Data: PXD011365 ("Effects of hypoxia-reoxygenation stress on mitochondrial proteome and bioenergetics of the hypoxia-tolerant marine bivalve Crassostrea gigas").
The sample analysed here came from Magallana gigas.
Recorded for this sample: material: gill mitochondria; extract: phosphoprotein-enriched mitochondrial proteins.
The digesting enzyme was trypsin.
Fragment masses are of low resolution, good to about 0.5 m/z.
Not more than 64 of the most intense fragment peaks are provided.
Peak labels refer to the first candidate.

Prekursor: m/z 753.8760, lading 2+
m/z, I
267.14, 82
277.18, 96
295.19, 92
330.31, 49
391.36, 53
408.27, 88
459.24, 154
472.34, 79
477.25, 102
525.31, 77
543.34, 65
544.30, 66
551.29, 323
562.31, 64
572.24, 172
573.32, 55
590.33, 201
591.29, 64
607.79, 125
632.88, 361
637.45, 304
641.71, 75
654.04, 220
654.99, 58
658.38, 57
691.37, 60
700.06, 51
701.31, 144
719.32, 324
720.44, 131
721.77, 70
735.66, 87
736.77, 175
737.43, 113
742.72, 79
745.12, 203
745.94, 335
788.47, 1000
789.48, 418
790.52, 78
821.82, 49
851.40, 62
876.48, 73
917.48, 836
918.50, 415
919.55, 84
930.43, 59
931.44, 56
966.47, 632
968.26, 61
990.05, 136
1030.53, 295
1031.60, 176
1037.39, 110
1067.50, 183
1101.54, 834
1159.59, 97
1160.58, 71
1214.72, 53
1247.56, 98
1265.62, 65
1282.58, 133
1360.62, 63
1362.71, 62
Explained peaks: 788.47 -> y_7; 917.48 -> y_8; 789.48 -> y_7 M+1; 918.50 -> y_8 M+1; 719.32 -> b_6; 1030.53 -> y_9; 654.04 -> y_11 2+; 745.12 -> precursor-H2O 2+; 590.33 -> b_5 or y_5; 1031.60 -> y_9 M+1; 572.24 -> b_5-H2O; 459.24 -> b_4-H2O; 701.31 -> b_6-H2O; 720.44 -> b_6 M+1; 477.25 -> b_4; 1247.56 -> b_11; 1159.59 -> y_10; 1160.58 -> y_10 M+1; 562.31 -> a_5; 1360.62 -> b_12
Peptide matches:
  EAFEIEPTSGWIK: 99%
Formula: C70H103N15O22; Calculated monoisotopic mass: 1505.7402 Da; Share of listed intensity explained: 47%; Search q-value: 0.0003